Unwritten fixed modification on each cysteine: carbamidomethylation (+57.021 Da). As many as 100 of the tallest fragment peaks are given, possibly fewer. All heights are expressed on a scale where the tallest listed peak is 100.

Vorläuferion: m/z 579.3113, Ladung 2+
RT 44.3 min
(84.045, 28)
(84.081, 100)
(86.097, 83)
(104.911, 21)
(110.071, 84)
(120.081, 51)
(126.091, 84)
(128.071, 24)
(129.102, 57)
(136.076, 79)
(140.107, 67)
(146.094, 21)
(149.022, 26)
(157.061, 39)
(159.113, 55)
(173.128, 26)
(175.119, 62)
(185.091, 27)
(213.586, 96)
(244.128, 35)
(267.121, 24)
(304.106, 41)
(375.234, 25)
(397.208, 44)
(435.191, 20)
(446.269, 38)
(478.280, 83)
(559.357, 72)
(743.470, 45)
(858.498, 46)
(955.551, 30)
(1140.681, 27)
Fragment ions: 175.119 = y1, 375.234 = y3, 446.269 = y4, 559.357 = y5, 743.470 = y6, 858.498 = y7, 955.551 = y8, 478.280 = y8^2+, 397.208 = internal-PDK(+56.03), 86.097 = immonium L/I
Rank 1: SDPDK(+56.03)LATVR (prob. 0.90)
PTMs: propionylation on K5
Chemical formula: C49H84N14O18
Calculated mass: 1156.6088 Da
Precursor mass error: -0.7 ppm
Matched intensity: 34%
Bond coverage: 7 of 9
Protein match: Tryptophan--tRNA ligase, mitochondrial (Wars2, Q9CYK1)
Location: 230-239
Protein's organism: Mus musculus

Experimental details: The specimen is from Mus musculus. Urea lysis, reduction, alkylation, trypsin digestion; acetyl-lysine peptide immunoaffinity enrichment (PTMScan kit); label-free nano-LC (C18, 170 min gradient) on Q Exactive HF, positive mode, data-dependent top 10 acquisition. Recorded for this sample: strain: 3T3-L1; material: differentiating adipocyte cells; extract: acetyl-lysine peptide immunoaffinity enrichment. Proteolysis was carried out with trypsin. Mass spectrometer used: Q Exactive HF.